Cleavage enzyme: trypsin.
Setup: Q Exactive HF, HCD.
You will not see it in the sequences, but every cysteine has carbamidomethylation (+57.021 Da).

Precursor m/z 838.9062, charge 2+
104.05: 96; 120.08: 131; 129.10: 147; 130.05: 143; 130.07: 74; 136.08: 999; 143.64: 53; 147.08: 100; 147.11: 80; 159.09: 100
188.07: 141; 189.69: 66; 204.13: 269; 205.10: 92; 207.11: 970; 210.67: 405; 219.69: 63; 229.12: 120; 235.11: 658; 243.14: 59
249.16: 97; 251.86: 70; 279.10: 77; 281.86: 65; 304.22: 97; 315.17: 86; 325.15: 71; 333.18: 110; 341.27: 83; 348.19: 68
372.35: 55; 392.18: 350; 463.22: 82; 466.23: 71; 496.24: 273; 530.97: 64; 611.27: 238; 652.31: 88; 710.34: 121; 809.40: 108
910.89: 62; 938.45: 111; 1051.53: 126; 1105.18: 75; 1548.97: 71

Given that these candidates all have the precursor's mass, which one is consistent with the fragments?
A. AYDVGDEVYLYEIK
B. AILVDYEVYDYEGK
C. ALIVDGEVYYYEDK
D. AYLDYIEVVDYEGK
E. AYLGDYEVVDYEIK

Answer: D
Matched fragment ions of the b and y series: 2 for A, 5 for B, 1 for C, 12 for D and 3 for E.

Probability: 99%
Annotated peaks:
* 129.10 = y1-18
* 136.08 = immonium Y
* 147.11 = y1
* 204.13 = y2
* 207.11 = a2
* 229.12 = LD internal
* 235.11 = b2
* 243.14 = IE internal
* 279.10 = DY internal
* 315.17 = y3-18
* 333.18 = y3
* 348.19 = b3
* 392.18 = YLD internal
* 463.22 = b4
* 496.24 = y4
* 611.27 = y5
* 710.34 = y6
* 809.40 = y7
* 938.45 = y8
* 1051.53 = y9